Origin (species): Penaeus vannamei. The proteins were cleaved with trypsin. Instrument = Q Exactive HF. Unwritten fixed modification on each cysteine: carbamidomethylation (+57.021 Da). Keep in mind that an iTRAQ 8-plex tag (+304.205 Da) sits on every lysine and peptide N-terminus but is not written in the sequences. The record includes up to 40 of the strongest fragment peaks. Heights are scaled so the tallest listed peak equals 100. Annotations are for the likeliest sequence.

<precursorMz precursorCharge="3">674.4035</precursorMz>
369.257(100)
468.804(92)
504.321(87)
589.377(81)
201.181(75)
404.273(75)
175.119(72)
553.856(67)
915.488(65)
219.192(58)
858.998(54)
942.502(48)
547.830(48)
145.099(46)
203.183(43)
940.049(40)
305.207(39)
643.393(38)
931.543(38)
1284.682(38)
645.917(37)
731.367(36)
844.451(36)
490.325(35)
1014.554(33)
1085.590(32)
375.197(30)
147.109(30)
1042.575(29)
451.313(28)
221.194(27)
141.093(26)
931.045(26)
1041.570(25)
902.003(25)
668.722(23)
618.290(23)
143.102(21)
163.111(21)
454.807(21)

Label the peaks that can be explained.
175.119 y1, 375.197 y3, 618.290 y5, 731.367 y6, 844.451 y7, 915.488 y8, 1014.554 y9, 1085.590 y10, 1284.682 y12, 369.257 b1^2+, 468.804 b3^2+, 504.321 b4^2+, 553.856 b5^2+, 589.377 b6^2+, 645.917 b7^2+, 668.722 prec-17^3+

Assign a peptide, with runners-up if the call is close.
KAQAVAIINEAER, probability 0.99

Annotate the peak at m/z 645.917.
Peak m/z 645.917 -> b7^2+: the first 7 residues (KAQAVAI), charge 2+.

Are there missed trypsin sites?
The sequence shows 1: after K1.

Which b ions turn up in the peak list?
b1, b3, b4, b5, b6 and b7.